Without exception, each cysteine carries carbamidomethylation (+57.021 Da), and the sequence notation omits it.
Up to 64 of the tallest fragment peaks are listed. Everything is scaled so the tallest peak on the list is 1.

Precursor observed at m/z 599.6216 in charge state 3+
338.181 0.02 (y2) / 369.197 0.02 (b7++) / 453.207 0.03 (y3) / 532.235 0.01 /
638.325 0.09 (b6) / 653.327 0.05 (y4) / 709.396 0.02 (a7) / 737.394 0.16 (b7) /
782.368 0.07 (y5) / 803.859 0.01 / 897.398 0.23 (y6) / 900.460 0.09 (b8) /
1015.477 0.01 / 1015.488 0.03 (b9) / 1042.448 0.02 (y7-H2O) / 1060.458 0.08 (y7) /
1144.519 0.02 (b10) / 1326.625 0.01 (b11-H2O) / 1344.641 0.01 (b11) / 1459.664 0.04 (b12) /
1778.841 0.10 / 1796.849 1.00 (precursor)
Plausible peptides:
  ITHTGQVYDEK(+72.02)DYR | highly likely, 90%
Mass error: +2.9 ppm | From protein: NADH dehydrogenase [ubiquinone] iron-sulfur protein 6, mitochondrial (Ndufs6, P52503) | Position in protein: 31-44 | Organism: Mus musculus | Neutral mass: 1795.843 Da | Residues the ladder does not order: I1-Q6, Y13-R14

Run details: The sample was taken from Mus musculus. Conditions of this sample: material: kidney. The proteins were cleaved with trypsin. Analysis was carried out on timsTOF Pro. Where isotope peaks gave a fragment's charge, it was converted to its singly charged m/z.